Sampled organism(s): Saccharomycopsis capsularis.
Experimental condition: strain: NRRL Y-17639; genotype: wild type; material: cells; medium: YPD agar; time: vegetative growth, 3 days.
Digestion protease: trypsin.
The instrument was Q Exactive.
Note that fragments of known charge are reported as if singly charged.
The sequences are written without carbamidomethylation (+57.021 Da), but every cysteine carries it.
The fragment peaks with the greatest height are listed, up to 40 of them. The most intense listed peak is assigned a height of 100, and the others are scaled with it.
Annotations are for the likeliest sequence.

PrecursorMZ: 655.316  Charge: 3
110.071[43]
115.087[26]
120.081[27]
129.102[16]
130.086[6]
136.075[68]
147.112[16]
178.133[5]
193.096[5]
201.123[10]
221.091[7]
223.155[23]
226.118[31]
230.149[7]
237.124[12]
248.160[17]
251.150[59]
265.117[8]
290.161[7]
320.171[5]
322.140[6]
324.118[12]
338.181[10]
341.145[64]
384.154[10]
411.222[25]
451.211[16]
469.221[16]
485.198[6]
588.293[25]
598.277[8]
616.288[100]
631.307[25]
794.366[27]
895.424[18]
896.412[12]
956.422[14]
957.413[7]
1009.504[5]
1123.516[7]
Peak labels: y1 +K 147.112; y2 +T 248.160; y3 +Y 411.222; y5 +GY 631.307; y6 +Y 794.366; y7 +T 895.424; y9 +DL 1123.516; b2 +HL 251.150; b3 +S 338.181; b4 +M 469.221; b5 +F 616.288; b8 +PQD 956.422; y1-18 129.102; y1-17 130.086; y2-18 230.149; b3-18 320.171; b4-18 451.211; b5-18 598.277; a2 223.155; a5 588.293; YG-28 internal 193.096; LS internal 201.123; YG internal 221.091; PQ internal 226.118; TY-28 internal 237.124; TY internal 265.117; TYG internal 322.140; PQD internal 341.145; YGY internal 384.154; TYGY internal 485.198; Imm-H 110.071; Imm-F 120.081; Imm-Y 136.075
Putative peptide: HLSMFPQDLTYGYYTK, 99%
PTMs: none | Formula: C92H130N20O26S | Calculated monoisotopic mass: 1962.9186 Da | Explained intensity: 91% | Bond coverage: 12 of 15 | Precursor neutral mass: 1962.926 Da | Order not shown by the fragments: H1-L2, P6-Q7, G12-Y13